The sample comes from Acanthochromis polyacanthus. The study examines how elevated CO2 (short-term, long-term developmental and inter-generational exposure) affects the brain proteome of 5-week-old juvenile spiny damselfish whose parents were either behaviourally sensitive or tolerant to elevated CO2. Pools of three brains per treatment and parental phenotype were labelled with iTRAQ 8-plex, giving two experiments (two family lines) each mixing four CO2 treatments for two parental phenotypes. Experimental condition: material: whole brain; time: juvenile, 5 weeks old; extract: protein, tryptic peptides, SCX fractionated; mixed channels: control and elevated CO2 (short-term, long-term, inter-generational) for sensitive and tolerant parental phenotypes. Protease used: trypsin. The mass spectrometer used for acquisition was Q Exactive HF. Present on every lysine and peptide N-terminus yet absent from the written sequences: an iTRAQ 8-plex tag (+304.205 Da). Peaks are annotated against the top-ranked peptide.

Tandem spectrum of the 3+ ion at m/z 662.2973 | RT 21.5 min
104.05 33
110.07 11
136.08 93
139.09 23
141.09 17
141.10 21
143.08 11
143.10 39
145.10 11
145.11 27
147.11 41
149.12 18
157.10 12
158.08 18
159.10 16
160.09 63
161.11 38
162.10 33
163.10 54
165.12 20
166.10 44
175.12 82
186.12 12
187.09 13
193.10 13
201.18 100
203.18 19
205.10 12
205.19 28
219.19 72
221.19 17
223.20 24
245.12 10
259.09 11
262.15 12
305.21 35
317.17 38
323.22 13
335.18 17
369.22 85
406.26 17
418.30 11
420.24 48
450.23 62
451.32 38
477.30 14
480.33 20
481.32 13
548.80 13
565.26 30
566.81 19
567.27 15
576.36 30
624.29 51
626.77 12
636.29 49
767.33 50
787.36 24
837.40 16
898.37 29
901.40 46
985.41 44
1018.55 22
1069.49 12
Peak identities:
mz,ion
175.12,y1 +R
262.15,y2 +S
450.23,y4 +ST
565.26,y5 +D
636.29,y6 +A
767.33,y7 +M
898.37,y8 +M
985.41,y9 +S
420.24,b1 +D
567.27,b2 +M[+15.9949]
624.29,b3 +G
787.36,b4 +Y
901.40,b5 +N
245.12,y2-NH3
837.40,b5-CH4SO
1069.49,b7-H2O
104.05,imm M
136.08,imm Y
305.21,intact tag
Peptide: DM[+15.9949]GYNVSMMADSTSR
Match probability: 0.99
Elemental formula: C72[13C]7H129N22[15N]O30S3
Calculated mass: 1983.8643 Da
Matched intensity: 38%
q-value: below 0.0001
Residues the ladder does not order: S12-T13